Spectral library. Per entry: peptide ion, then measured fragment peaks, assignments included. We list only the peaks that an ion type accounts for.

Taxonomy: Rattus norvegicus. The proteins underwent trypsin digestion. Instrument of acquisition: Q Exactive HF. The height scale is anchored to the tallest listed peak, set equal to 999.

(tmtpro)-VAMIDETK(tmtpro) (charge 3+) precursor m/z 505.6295
226.163(47) y1(2+)
305.214(334) intact tag
376.288(47) a1
404.283(177) b1
451.320(999) y1
475.320(450) b2
552.368(210) y2
578.366(57) a3
606.360(553) b3
663.402(43) y3-H2O
681.411(59) y3
719.446(48) b4
796.437(85) y4
834.471(133) b5
Probability: 99%